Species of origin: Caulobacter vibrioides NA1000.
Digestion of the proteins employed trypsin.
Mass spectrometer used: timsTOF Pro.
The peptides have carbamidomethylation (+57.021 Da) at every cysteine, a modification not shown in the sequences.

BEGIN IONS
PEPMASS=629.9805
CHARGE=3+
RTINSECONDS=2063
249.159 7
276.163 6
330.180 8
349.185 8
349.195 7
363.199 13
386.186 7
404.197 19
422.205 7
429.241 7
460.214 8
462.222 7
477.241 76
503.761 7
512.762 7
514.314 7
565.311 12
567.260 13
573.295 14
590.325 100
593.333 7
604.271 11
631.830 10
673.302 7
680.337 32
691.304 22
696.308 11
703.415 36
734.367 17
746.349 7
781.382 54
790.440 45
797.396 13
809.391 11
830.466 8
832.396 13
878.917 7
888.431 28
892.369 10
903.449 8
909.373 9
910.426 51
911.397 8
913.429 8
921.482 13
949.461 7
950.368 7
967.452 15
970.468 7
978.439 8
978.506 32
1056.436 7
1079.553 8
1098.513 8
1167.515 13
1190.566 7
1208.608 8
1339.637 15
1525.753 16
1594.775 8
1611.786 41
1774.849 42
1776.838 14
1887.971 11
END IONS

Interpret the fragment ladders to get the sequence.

Precursor m/z = 629.9805, charge = 3+, neutral mass = 1886.920 Da.

Take water plus a proton (19.018) as the start and read the y series from the C-terminus:
y2 276.163: +257.145 = possibly E + K, or R + T
y3 363.199: +87.036 = S
y4 477.241: +114.042 = N
y5 590.325: +113.084 = L/I
y6 703.415: +113.090 = L/I
y7 790.440: +87.025 = S
y8 921.482: +131.042 = M
y9 978.506: +57.024 = G
y10 1079.553: +101.047 = T
y11 1208.608: +129.055 = E
y12 1339.637: +131.029 = M
y 1611.786: +272.149 = a stretch that the mass alone does not identify
y 1774.849: +163.063 = Y
Spacing between the final y ion and MH+: 113.08 = L/I

b series read N-terminus first; origin at a proton (1.007):
b 680.337: +679.330 = a stretch that the mass alone does not identify
b 809.391: +129.054 = E
b 910.426: +101.035 = T
b 967.452: +57.026 = G
b 1525.753: +558.301 = a stretch that the mass alone does not identify
End of the b ladder to MH+ - H2O: 344.16 = a stretch that the mass alone does not identify

From these steps alone: LY<272.149>METGMSLLNS<257.145>. Each L may be isoleucine.

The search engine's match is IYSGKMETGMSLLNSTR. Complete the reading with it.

- SGK: calculated 272.148, observed 272.149
- TR: calculated 257.149, observed 257.145
Its calculated mass is 1886.923 Da, and the precursor gives 1886.920.

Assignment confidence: 99%
Fragment assignments: 276.163 y2 +TR; 363.199 y3 +S; 477.241 y4 +N; 590.325 y5 +L; 703.415 y6 +L; 790.440 y7 +S; 921.482 y8 +M; 978.506 y9 +G; 1079.553 y10 +T; 1208.608 y11 +E; 1339.637 y12 +M; 734.367 y13++ +K; 1611.786 y15 +SG; 1774.849 y16 +Y; 680.337 b6; 809.391 b7 +E; 910.426 b8 +T; 967.452 b9 +G; 1098.513 b10 +M; 1525.753 b14; 460.214 y4-NH3; 573.295 y5-NH3; 1190.566 y11-H2O; 797.396 y15-H2O++; 878.917 y16-H2O++; 949.461 b9-H2O; 1167.515 b11-H2O; 1594.775 b15-H2O; 249.159 a2; 404.197 internal SGKM